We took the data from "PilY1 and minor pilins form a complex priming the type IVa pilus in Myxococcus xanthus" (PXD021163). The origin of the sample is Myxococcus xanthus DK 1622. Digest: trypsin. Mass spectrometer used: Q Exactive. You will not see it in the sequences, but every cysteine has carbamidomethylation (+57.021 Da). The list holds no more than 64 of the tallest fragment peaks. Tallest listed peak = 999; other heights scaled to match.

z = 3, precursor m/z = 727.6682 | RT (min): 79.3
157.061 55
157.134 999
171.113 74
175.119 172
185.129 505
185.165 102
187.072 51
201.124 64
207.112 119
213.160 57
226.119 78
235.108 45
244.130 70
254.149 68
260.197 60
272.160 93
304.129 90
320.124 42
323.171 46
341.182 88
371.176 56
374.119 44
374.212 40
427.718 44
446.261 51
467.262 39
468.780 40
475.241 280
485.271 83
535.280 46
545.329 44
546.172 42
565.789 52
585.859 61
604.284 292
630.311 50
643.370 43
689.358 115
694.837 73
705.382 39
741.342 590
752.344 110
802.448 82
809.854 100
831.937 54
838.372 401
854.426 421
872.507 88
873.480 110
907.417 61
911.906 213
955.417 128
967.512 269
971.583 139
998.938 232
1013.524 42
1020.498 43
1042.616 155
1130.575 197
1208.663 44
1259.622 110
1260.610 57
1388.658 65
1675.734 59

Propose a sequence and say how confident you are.
ALSSFGDDEEYLLHEGGWR
Estimated confidence: 0.99

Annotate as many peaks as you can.
157.13	a_2
175.12	y_1
185.13	b_2
187.07	internal EG
201.12	internal LS
207.11	internal SF-CO
235.11	internal SF
254.15	b_3-H2O
272.16	b_3
320.12	internal FGD
341.18	b_4-H2O
371.18	y_6 2+
374.12	internal DEE
427.72	y_7 2+
475.24	y_4
565.79	y_9 2+
604.28	y_5
630.31	y_10 2+
694.84	y_11 2+
741.34	y_6
752.34	y_12 2+
809.85	y_13 2+
838.37	y_14 2+
854.43	y_7
911.91	y_15 2+
955.42	y_16 2+
967.51	y_8
998.94	y_17 2+
1130.58	y_9
1259.62	y_10
1388.66	y_11
1675.73	y_14
Likely also present: GIDKAVEVVVGELK, charge 2, m/z 728.43; its peaks: b_2 171.11, y_2 260.20, y_4 446.26, b_5 485.27, y_5 545.33, y_8 872.51, y_9 971.58, y_10 1042.62